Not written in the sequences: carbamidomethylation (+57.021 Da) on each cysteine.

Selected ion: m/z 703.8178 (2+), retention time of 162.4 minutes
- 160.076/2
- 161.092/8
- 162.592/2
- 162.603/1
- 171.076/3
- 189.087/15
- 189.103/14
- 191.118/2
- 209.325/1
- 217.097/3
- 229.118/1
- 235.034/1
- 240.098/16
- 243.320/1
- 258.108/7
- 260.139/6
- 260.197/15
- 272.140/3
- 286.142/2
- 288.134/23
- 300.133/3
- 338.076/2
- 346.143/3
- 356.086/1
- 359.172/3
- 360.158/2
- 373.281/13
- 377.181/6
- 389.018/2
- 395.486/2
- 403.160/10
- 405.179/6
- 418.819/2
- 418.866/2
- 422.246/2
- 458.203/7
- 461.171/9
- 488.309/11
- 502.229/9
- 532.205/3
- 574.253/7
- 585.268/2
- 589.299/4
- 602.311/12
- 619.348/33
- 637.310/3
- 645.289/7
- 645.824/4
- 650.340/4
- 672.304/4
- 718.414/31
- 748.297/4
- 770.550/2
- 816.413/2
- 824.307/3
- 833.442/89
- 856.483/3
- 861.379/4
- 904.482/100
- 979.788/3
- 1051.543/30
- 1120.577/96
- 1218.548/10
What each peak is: 260.197 [y2 +LK]; 373.281 [y3 +I]; 488.309 [y4 +D]; 619.348 [y5 +M]; 718.414 [y6 +V]; 833.442 [y7 +D]; 904.482 [y8 +A]; 1051.543 [y9 +F]; 1218.548 [y10 +S(+79.97)]; 189.087 [b2 +ST]; 356.086 [b3 +S(+79.97)]; 816.413 [y7-NH3]; 1120.577 [y10-H3PO4]; 171.076 [b2-H2O]; 258.108 [b3-H3PO4]; 338.076 [b3-H2O]; 405.179 [b4-H3PO4]; 161.092 [a2]; 229.118 [DI internal]; 286.142 [ADV internal]; 346.143 [DVM internal]; 360.158 [MDI internal]; 461.171 [DVMD internal]
Top candidate: STS(+79.97)FADVMDILK (high, 99%)
Modifications: phosphorylation on S3; Precursor mass error: +0.7 ppm; Explained intensity: 72%; Bond coverage: 9 of 11; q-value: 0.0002

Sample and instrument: The sample is from Carassius carassius. The sample: material: brain; extract: phosphopeptides (TiO2 enrichment). Digestion of the proteins employed trypsin. Acquisition was done on Q Exactive.